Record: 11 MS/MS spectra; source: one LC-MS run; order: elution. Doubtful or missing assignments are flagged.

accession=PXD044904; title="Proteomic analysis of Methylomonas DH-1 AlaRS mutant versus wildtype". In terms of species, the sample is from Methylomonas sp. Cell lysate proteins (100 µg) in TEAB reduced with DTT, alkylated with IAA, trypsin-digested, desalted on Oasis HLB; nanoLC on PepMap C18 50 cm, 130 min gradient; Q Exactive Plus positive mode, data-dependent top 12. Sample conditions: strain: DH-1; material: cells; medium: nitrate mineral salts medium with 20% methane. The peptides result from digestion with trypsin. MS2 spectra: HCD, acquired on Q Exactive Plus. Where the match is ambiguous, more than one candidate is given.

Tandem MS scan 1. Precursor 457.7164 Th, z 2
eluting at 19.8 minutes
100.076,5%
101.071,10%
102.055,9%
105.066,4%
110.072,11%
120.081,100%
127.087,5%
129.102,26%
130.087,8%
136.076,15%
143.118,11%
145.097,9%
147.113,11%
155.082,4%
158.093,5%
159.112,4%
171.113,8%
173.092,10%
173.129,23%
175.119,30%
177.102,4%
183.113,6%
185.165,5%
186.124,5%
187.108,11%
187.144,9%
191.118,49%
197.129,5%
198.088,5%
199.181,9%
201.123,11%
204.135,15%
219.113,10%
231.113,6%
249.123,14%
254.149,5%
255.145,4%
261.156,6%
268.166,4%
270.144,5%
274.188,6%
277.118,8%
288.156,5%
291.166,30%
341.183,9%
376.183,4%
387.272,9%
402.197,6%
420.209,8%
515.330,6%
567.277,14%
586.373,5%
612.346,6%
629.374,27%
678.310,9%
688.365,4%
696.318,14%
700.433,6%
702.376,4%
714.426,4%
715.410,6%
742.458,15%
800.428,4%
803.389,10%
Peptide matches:
  AFEFESGK (90%)
Elemental formula: C42H59N9O14; Intensity explained: 45%; Backbone bonds with an ion: 6 of 7; Measured neutral mass: 913.418 Da
Fragment assignments:
  102.055 imm. E
  120.081 imm. F
  129.102 y1-H2O
  130.087 y1-NH3
  147.113 y1
  186.124 y2-H2O
  187.108 y2-NH3
  191.118 a2
  204.135 y2
  219.113 b2
  291.166 y3
  402.197 y4-H2O
  420.209 y4
  567.277 y5
  678.310 y6-H2O
  696.318 y6
Likely interfering peptide: ATINQLVR (2+, m/z 457.77): b2 173.092, y1 175.119, y2 274.188, y3 387.272, y4 515.330, y5 629.374, y6 742.458

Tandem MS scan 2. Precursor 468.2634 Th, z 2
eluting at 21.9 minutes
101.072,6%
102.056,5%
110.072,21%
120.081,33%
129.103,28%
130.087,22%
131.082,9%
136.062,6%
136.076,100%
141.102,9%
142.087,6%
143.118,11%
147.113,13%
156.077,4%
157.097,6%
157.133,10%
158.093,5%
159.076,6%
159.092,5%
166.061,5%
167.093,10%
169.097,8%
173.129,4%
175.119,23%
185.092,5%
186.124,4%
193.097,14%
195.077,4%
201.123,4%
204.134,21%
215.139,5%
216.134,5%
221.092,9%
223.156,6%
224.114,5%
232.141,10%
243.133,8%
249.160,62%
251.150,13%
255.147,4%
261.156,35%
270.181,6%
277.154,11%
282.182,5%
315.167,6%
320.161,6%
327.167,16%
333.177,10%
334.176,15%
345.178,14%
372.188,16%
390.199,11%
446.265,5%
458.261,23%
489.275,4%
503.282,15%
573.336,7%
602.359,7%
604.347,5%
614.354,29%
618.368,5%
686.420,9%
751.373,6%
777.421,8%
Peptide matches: unidentified
Measured neutral mass: 934.512 Da

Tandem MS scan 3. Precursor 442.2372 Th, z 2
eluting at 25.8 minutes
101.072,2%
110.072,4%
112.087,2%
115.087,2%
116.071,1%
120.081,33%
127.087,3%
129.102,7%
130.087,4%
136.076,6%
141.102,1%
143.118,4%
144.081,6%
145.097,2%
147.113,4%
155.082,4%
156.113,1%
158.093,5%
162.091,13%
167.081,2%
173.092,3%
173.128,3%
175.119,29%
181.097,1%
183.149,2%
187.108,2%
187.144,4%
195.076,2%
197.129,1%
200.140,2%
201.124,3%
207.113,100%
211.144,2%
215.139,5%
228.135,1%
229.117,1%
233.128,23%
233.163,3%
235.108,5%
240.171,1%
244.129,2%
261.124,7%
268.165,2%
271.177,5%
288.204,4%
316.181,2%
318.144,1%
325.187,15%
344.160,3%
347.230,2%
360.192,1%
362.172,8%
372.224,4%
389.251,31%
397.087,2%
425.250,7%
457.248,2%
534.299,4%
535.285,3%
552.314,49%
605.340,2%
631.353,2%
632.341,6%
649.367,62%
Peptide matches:
  SFPYTLR (85%)
Elemental formula: C42H62N10O11; Intensity explained: 79%; Backbone bonds with an ion: 5 of 6; Measured neutral mass: 882.460 Da
Fragment assignments:
  112.087 imm. R-NH3
  120.081 imm. F
  136.076 imm. Y
  158.093 y1-NH3
  175.119 y1
  187.144 int TL-CO
  197.129 int TL-H2O
  207.113 a2
  215.139 int TL
  233.128 int PY-CO
  235.108 b2
  261.124 int PY
  271.177 y2-NH3
  288.204 y2
  316.181 y5-H2O 2+
  325.187 y5 2+
  344.160 int PYT-H2O
  362.172 int PYT
  372.224 y3-NH3
  389.251 y3
  534.299 y4-H2O
  535.285 y4-NH3
  552.314 y4
  631.353 y5-H2O
  632.341 y5-NH3
  649.367 y5

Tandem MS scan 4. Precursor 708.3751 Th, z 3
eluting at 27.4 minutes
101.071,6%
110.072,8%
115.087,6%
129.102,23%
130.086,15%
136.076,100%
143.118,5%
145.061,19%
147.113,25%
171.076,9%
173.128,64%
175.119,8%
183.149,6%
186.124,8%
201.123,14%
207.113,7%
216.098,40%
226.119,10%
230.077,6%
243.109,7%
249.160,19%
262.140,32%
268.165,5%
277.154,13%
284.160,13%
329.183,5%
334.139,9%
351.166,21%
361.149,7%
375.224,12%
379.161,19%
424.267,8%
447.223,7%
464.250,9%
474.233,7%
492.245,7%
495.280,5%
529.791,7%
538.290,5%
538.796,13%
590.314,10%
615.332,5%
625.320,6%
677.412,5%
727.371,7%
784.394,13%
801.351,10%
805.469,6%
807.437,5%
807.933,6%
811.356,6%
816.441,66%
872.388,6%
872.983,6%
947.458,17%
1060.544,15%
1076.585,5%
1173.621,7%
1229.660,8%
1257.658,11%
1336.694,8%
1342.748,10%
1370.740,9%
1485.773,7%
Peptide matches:
  SGAYLPGIRPGVQTTSYIDK (90%)
Elemental formula: C95H151N25O30; Intensity explained: 56%; Backbone bonds with an ion: 9 of 19; Measured neutral mass: 2122.103 Da
Fragment assignments:
  101.071 imm. Q
  129.102 y1-H2O
  130.086 y1-NH3
  136.076 imm. Y
  145.061 b2
  147.113 y1
  216.098 b3
  249.160 int YL-CO
  262.140 y2
  268.165 int LPG
  277.154 int YL
  329.183 int VQT
  351.166 a4
  361.149 b4-H2O
  375.224 y3
  379.161 b4
  424.267 int PGIR
  464.250 a5
  474.233 b5-H2O
  492.245 b5
  538.290 y4
  625.320 y5
  807.437 y15-H2O 2+
  807.933 y15-NH3 2+
  816.441 y15 2+
  872.983 y16 2+
Likely interfering peptide: SLDNNQIYIIYGHGGETVK (3+, m/z 707.69): b2 201.123, y6 590.314, y7 727.371, y8 784.394, y9 947.458, y10 1060.544, y11 1173.621, y12 1336.694

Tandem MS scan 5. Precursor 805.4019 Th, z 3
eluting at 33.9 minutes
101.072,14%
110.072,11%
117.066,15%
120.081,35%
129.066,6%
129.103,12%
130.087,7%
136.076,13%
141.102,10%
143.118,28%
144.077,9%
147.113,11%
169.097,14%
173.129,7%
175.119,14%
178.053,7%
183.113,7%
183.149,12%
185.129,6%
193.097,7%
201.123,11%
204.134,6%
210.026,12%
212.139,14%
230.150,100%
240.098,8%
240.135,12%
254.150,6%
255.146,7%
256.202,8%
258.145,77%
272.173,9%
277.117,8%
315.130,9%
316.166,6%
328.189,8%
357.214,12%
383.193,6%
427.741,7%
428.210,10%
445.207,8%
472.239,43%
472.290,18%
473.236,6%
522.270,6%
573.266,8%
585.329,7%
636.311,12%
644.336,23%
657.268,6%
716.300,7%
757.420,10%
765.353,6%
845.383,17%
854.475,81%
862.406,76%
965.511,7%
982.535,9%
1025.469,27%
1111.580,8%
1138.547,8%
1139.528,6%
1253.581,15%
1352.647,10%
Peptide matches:
  VTANGC[+57.0215]AVNTPAFEQPIGDLSPR (90%)
Elemental formula: C103H164N30O35S; Intensity explained: 32%; Backbone bonds with an ion: 9 of 22; Measured neutral mass: 2413.184 Da
Fragment assignments:
  101.072 imm. Q
  120.081 imm. F
  173.129 a2
  175.119 y1
  183.113 b2-H2O
  201.123 b2
  254.150 b3-H2O
  255.146 y2-NH3
  272.173 y2
  316.166 int PAF
  383.193 int PIGD
  427.741 y8 2+
  445.207 int PAFE
  472.290 y4
  573.266 int PAFEQ
  644.336 y6
  657.268 b7-NH3
  757.420 y7
  854.475 y8
  965.511 y9-NH3
  982.535 y9
  1111.580 y10
  1138.547 b12-H2O
  1139.528 b12-NH3

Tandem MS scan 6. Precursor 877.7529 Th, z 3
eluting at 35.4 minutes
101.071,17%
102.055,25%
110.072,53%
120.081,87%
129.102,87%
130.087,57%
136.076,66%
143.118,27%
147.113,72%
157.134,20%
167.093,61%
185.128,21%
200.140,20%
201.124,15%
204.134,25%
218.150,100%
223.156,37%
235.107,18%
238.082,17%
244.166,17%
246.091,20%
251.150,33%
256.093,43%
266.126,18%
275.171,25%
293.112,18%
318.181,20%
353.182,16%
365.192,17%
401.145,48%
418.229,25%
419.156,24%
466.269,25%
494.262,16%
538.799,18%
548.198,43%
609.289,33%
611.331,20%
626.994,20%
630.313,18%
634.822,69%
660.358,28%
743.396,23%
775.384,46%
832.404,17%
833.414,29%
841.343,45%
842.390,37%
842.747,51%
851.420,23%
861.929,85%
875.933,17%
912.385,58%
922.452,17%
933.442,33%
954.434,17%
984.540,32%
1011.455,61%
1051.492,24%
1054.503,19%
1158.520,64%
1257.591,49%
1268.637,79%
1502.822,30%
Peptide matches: no peptide assigned
Measured neutral mass: 2630.237 Da

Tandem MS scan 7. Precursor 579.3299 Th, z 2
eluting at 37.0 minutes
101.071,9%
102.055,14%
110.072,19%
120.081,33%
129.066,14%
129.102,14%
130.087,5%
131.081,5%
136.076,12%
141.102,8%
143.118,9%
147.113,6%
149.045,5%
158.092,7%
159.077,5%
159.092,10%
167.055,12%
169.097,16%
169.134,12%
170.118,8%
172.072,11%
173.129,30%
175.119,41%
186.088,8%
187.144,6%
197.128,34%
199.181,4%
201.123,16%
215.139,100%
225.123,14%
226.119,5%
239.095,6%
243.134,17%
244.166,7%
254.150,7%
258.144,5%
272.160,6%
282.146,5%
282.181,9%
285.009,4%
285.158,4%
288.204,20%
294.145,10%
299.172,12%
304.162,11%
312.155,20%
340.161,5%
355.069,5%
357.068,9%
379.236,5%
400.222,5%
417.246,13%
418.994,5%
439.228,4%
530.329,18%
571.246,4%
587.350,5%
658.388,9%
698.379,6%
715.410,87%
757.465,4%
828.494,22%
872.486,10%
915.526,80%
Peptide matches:
  EISLGQLLER (99%)
Elemental formula: C50H88N14O17; Intensity explained: 58%; Backbone bonds with an ion: 8 of 9; Measured neutral mass: 1156.645 Da
Fragment assignments:
  101.071 imm. Q
  102.055 a1
  158.092 y1-NH3
  173.129 int IS-CO
  175.119 y1
  186.088 int GQ
  201.123 int IS
  215.139 a2
  225.123 b2-H2O
  243.134 b2
  258.144 int SLG
  299.172 int LGQ
  304.162 y2
  312.155 b3-H2O
  400.222 y3-NH3
  417.246 y3
  530.329 y4
  658.388 y5
  698.379 y6-NH3
  715.410 y6
  828.494 y7
  915.526 y8

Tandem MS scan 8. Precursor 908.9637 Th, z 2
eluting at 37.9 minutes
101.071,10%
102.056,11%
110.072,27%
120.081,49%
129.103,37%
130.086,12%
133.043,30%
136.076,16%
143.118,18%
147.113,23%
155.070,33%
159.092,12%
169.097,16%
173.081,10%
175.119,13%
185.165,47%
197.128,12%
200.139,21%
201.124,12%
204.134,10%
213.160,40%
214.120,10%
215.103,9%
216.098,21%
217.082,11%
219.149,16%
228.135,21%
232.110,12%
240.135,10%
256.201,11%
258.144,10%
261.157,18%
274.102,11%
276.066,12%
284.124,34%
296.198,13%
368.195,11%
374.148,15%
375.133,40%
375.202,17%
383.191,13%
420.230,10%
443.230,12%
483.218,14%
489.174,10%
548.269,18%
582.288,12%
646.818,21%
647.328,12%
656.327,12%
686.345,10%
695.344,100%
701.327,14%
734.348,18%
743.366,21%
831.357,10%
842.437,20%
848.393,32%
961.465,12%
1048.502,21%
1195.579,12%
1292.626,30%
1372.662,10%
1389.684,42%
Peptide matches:
  VLTNPPFSINWGNTEK (99%)
Elemental formula: C83H125N21O25; Intensity explained: 55%; Backbone bonds with an ion: 10 of 15; Measured neutral mass: 1815.913 Da
Fragment assignments:
  102.056 imm. E
  120.081 imm. F
  129.103 y1-H2O
  130.086 y1-NH3
  147.113 y1
  159.092 imm. W
  185.165 a2
  200.139 int IN-CO
  201.124 int SI
  213.160 b2
  216.098 int TN
  228.135 int IN
  258.144 y2-H2O
  296.198 b3-H2O
  548.269 y5
  646.818 y11 2+
  686.345 y12-H2O 2+
  695.344 y12 2+
  734.348 y6
  743.366 y13-H2O 2+
  831.357 y7-NH3
  848.393 y7
  961.465 y8
  1048.502 y9
  1195.579 y10
  1292.626 y11
  1372.662 y12-NH3
  1389.684 y12

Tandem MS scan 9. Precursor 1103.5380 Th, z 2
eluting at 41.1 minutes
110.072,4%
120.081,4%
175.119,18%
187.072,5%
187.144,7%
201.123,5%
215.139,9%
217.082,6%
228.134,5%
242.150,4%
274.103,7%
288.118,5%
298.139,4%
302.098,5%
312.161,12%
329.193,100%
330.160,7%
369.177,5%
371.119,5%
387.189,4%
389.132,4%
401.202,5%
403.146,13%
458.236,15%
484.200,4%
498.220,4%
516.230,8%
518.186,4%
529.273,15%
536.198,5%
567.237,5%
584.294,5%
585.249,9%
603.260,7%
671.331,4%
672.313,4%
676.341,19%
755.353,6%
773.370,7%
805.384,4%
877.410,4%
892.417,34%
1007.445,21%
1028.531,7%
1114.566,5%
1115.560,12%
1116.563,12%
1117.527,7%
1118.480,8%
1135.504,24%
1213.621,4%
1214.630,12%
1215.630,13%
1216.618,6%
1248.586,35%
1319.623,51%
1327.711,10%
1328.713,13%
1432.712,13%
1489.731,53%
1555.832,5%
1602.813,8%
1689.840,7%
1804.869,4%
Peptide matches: no reliable match
Measured neutral mass: 2205.061 Da

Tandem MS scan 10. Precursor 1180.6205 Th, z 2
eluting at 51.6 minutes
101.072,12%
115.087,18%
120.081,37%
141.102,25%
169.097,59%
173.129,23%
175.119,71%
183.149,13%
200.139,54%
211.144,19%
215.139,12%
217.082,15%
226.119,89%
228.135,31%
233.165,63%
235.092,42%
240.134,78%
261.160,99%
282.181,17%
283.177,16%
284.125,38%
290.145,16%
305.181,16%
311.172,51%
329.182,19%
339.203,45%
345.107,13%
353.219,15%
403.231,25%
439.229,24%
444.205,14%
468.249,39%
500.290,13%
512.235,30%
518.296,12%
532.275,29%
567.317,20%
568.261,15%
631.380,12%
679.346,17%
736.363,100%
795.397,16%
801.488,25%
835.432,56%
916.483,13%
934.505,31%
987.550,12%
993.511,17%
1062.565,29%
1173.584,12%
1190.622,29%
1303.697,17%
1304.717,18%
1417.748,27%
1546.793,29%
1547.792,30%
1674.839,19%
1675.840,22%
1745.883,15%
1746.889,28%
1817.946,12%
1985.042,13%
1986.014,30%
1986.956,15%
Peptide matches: not identified
Measured neutral mass: 2359.226 Da

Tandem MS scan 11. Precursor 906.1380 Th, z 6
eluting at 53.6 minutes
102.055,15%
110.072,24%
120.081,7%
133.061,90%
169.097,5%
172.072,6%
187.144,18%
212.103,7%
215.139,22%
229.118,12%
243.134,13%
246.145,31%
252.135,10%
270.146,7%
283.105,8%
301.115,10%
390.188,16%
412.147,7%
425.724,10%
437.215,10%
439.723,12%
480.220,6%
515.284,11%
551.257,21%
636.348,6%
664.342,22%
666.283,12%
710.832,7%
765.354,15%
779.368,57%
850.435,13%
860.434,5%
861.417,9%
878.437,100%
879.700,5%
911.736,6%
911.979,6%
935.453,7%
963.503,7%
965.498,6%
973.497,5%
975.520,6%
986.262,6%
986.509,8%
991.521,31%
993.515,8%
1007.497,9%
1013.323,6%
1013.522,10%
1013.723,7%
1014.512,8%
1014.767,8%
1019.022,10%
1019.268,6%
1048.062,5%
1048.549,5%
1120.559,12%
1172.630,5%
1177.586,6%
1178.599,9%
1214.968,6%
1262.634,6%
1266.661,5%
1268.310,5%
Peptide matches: unknown
Measured neutral mass: 5430.784 Da